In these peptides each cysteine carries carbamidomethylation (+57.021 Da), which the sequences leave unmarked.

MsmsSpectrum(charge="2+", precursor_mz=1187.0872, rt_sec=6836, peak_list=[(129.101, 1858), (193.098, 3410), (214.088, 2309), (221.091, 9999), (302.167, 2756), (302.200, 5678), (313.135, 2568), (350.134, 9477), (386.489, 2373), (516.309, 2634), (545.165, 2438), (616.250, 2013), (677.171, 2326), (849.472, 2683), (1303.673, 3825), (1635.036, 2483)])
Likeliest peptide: GYEVLFM[Oxidation]VDPIDEYAVQQLK (0.90)
Precursor error: -0.5 ppm | Intensity explained: 58% | Bonds covered: 5 of 19 | Residues the ladder does not order: G1-Y2, V4-D9, P10-E13, Y14-V16, Q17-K20
Annotation: 129.101 is y1-18; 193.098 is a2; 221.091 is b2; 350.134 is b3; 516.309 is y4; 849.472 is y7; 1303.673 is y11

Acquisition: Organism: Phaeodactylum tricornutum. Experimental condition: strain: Pt1 CCMP2561; material: cells; time: 7 days. Peptides were produced with trypsin as the protease. Tandem mass spectra were obtained on Q Exactive HF by means of HCD fragmentation.